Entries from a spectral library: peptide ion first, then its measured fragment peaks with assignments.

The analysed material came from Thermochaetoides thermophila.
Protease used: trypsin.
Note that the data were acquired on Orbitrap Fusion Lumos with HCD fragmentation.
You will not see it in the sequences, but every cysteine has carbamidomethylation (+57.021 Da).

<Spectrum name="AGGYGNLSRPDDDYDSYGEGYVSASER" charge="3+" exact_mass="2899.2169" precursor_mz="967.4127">
<mz>186.0871 193.0967 221.0916 223.1074 321.1552 391.1941 443.1407 462.2297 503.1873 549.2621 588.2939 648.3307 721.2285 811.3937 832.4055 868.4147 876.4308 960.4622 964.3619 970.4222 997.4570 1033.3822 1036.4658 1054.4783 1088.5107 1134.4672 1191.0112 1191.5043 1203.5344 1217.5398 1248.5190 1276.5393 1277.0428 1304.5719 1318.5635 1419.5936 1481.6191 1596.6569 1665.6655 1683.6840</mz>
<y>0.07 0.11 0.07 0.10 0.15 0.09 0.10 0.14 0.06 0.47 0.09 0.48 0.08 0.23 0.14 0.88 0.20 0.14 0.17 0.06 0.25 0.06 0.08 1.00 0.06 0.12 0.07 0.15 0.07 0.27 0.18 0.13 0.26 0.28 0.24 0.10 0.06 0.10 0.05 0.09</y>
<annotation>"b3" "int. GY-28" "int. GY" "y4-17^2+" "" "y3" "int. PDDD" "y4" "b6-17" "y5" "" "y6" "int. PDDDYD" "y7" "" "y8" "b9" "" "" "" "y9" "" "y10-18" "y10" "b11" "y20^2+" "y21^2+" "y21^2+ iso1" "b12" "y11" "" "y23^2+" "y23^2+ iso1" "y12" "b13" "y13" "b14" "b15" "b16-18" "b16"</annotation>
</Spectrum>
Reliability: near certain, 99%

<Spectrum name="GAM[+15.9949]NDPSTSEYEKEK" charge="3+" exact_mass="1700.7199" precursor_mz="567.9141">
<mz>185.0918 202.0820 230.0769 240.1340 258.1445 262.0854 276.1011 276.1553 313.1142 348.6815 360.0862 377.1126 404.2504 424.1465 441.1726 456.7185 498.2336 503.8947 505.1711 507.2425 519.5534 525.2275 533.2927 540.9057 546.5813 550.7589 581.2750 590.2795 599.2853 656.7982 696.3562 705.3086 713.8201 755.3380 787.3375 825.3981 912.4304 1013.4780 1100.5101 1197.5626</mz>
<y>0.07 0.05 0.07 0.05 0.07 0.17 0.14 0.09 0.05 0.06 0.05 0.19 0.13 0.05 0.05 0.09 0.05 0.14 0.11 0.06 0.06 0.11 0.12 0.08 0.10 0.07 0.08 0.08 1.00 0.16 0.27 0.06 0.24 0.06 0.25 0.15 0.30 0.17 0.16 0.33</y>
<annotation>"int. PS" "int. ND-28" "int. ND" "" "y2-18" "int. M[+15.9949]N" "b3" "y2" "" "y5^2+" "" "int. M[+15.9949]ND" "y3" "" "b5-64" "y7^2+" "y8-18^2+" "" "b5" "y8^2+" "" "y13^3+" "y4" "" "p-64^3+" "y9^2+" "" "y10-18^2+" "y10^2+" "y11^2+" "y5" "y12-17^2+" "y12^2+" "y13-64^2+" "y13^2+" "y6" "y7" "y8" "y9" "y10"</annotation>
</Spectrum>
Reliability: near certain, 99%

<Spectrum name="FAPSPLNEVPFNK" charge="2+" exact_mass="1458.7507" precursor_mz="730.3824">
<mz>183.1487 185.0917 191.1174 211.1434 219.1122 244.1281 256.1285 261.1552 325.1865 359.1708 395.2278 454.2290 487.2658 488.2520 505.2763 509.2719 525.3001 529.2870 553.2970 572.8023 604.3456 612.3255 621.3290 638.3167 640.3301 656.8466 676.3677 719.3774 720.3542 733.3858 737.3810 847.4297 960.5117 1010.3936 1040.5383 1057.5660 1144.5979 1154.5863 1224.6244 1241.6498</mz>
<y>0.15 0.28 0.22 0.08 0.13 0.03 0.04 0.14 0.07 0.07 0.07 0.10 0.06 0.06 1.00 0.04 0.05 0.79 0.11 0.10 0.16 0.04 0.51 0.06 0.03 0.07 0.03 0.04 0.06 0.10 0.13 0.34 0.12 0.04 0.04 0.70 0.17 0.05 0.05 0.26</y>
<annotation>"int. PL-28" "int. PS" "a2" "int. PL" "b2" "y2-17" "int. APS" "y2" "int. PLN" "int. PFN" "int. PSPL" "int. PLNE" "y4-18" "y4-17" "y4" "int. PSPLN" "" "y9^2+" "int. PLNEV" "y10^2+" "y5" "y11-18^2+" "y11^2+" "int. PSPLNE" "" "y12^2+" "" "" "" "y6" "" "y7" "y8" "" "y9-17" "y9" "y10" "" "y11-17" "y11"</annotation>
</Spectrum>
Reliability: near certain, 99%

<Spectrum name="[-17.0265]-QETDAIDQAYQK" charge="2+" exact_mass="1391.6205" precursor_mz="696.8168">
<mz>210.1232 217.0816 228.1336 241.0812 244.0928 257.1231 257.1598 258.1442 275.1712 288.1182 292.1298 315.1299 341.2179 342.1292 356.1927 393.1422 411.1514 438.2339 439.1447 452.2499 457.1560 469.2782 509.2709 523.3253 528.1931 568.3472 595.2692 597.3348 620.3022 637.3312 641.2728 651.7544 735.3344 752.3566 848.4230 865.4409 936.4775 955.3993 1021.2204 1051.5132</mz>
<y>0.07 0.24 0.11 0.13 0.07 0.07 0.08 0.16 0.10 0.16 0.07 0.16 0.16 0.13 0.06 0.10 0.10 0.28 0.29 0.10 0.90 0.08 0.14 0.07 0.45 0.06 0.07 0.06 0.08 0.19 0.08 0.07 0.12 1.00 0.07 0.57 0.29 0.08 0.06 0.13</y>
<annotation>"" "int. TD" "" "b2" "int. DQ" "" "y2-18" "y2-17" "y2" "int. TDA" "int. YQ" "int. DQA" "" "b3" "" "" "" "y3" "b4-18" "" "b4" "" "y4" "" "b5" "" "" "" "y5-17" "y5" "b6" "" "y6-17" "y6" "" "y7" "y8" "b9" "" "y9"</annotation>
</Spectrum>
Reliability: near certain, 99%